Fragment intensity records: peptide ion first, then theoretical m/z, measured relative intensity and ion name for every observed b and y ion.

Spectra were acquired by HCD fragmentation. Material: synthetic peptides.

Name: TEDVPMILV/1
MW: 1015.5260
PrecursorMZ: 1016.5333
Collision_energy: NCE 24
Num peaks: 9
344.254 2 y3
346.124 5 b3
445.193 10 b4
542.246 4 b5
572.348 100 y5
671.416 3 y6
673.286 12 b6
786.370 50 b7
899.454 31 b8

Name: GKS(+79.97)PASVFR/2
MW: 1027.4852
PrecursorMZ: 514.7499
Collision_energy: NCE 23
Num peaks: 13
175.119 6 y1
186.124 81 b2
322.187 5 y2
338.692 2 y6^2
353.122 27 b3
421.256 5 y3
486.239 3 y8^2
508.288 9 y4
521.212 3 b5
579.325 3 y5
676.378 100 y6
843.376 37 y7
854.381 2 b8

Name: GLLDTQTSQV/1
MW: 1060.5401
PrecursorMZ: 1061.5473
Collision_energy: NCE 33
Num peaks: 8
171.113 59 b2
246.145 51 y2
284.197 69 b3
333.177 37 y3
399.224 71 b4
500.271 100 b5
628.330 43 b6
729.378 33 b7

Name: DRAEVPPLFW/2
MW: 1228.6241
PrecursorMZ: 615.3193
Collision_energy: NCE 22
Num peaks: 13
205.097 52 y1
334.672 9 b6^2
352.166 62 y2
383.198 17 b7^2
439.740 19 b8^2
472.215 3 b4
513.274 32 b9^2
562.302 4 y4
571.283 68 b5
659.355 59 y5
668.336 5 b6
878.473 100 b8
1025.542 66 b9

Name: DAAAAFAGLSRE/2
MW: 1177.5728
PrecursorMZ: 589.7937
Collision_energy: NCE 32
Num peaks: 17
148.060 3 y1
187.071 65 b2
258.108 100 b3
304.162 5 y2
329.146 52 b4
390.206 2 y7^2
391.194 14 y3
400.183 27 b5
504.278 8 y4
547.251 6 b6
561.299 63 y5
618.288 2 b7
632.336 67 y6
779.405 76 y7
850.442 60 y8
921.479 33 y9
992.516 9 y10

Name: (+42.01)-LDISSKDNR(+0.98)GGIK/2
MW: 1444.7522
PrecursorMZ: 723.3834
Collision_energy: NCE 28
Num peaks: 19
147.113 28 y1
271.129 54 b2
317.218 9 y3
374.240 100 y4
384.213 54 b3
471.245 26 b4
488.265 8 y9^2
531.781 40 y10^2
588.323 63 y11^2
593.789 7 b11^2
645.368 18 y6
645.836 53 y12^2
760.395 40 y7
801.399 28 b7
888.490 19 y8
915.442 7 b8
975.522 41 y9
1062.554 97 y10
1290.665 6 y12